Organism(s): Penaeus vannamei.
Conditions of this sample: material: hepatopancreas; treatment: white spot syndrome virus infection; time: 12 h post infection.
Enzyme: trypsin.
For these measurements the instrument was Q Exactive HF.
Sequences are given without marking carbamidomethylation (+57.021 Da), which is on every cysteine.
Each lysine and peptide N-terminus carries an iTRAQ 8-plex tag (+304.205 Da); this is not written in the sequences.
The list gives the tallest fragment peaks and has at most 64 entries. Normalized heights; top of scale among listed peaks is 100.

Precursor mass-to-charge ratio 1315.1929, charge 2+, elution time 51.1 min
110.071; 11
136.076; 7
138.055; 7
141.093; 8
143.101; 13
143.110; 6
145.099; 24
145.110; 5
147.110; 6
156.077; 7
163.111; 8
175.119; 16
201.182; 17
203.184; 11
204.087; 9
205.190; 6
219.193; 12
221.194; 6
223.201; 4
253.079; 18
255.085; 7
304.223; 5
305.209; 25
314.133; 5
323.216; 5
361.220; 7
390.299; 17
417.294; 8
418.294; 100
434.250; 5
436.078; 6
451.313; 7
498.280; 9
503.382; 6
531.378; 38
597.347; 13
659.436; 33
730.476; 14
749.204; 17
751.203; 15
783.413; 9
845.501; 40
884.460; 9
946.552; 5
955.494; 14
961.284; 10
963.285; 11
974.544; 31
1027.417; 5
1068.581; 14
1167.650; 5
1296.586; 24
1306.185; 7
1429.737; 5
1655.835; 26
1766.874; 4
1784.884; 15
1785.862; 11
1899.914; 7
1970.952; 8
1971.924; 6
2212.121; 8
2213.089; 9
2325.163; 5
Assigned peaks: y1 +R at 175.119, y3 +SV at 361.220, y4 +H at 498.280, y5 +V at 597.347, y7 +GE at 783.413, y8 +T at 884.460, y9 +A at 955.494, y10 +L at 1068.581, y11 +V at 1167.650, y13 +DF at 1429.737, y15 +PE at 1655.835, y16 +E at 1784.884, y17 +D at 1899.914, y18 +A at 1970.952, y20 +LQ at 2212.121, b1 +I at 418.294, b2 +L at 531.378, b3 +Q at 659.436, b4 +A at 730.476, b5 +D at 845.501, b6 +E at 974.544, y16-H2O at 1766.874, a1 at 390.299, a2 at 503.382, a6 at 946.552, precursor-H2O²⁺ at 1306.185, immonium H at 110.071
Candidate: ILQADEPEDFVLATGEVHSVR (99%)
PTMs: only the fixed ones
Molecular formula: C109[13C]7H185N30[15N]O38
Mass error: +0.4 ppm
Backbone bonds with an ion: 16 of 20
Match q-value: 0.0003
Species: Penaeus vannamei